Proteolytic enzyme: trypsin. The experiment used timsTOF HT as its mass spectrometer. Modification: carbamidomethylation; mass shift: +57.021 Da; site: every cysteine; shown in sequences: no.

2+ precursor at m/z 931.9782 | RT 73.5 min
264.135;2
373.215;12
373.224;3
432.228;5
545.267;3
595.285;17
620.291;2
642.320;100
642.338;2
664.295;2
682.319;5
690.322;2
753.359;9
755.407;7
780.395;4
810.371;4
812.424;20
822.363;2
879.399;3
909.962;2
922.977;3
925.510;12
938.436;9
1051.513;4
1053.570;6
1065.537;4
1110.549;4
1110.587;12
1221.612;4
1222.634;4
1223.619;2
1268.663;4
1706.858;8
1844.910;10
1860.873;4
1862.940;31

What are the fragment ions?
y3: 373.224
y5: 545.267
y6: 642.320
y7: 755.407
y8: 812.424
y9: 925.510
y10: 1053.570
y11: 1110.587
y13: 1268.663
y15^2: 780.395
y16: 1706.858
b4: 432.228
b5: 595.285
b6: 682.319
b7: 753.359
b8: 810.371
b9: 938.436
b10: 1051.513
b12: 1221.612
precursor-H2O^2: 922.977
precursor: 1862.940

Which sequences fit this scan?
1. GVFQYSAGQLGLPGDPTR 0.99

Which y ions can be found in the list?
y3, y5, y6, y7, y8, y9, y10, y11, y13, y15 and y16.

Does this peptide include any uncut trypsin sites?
No site was missed.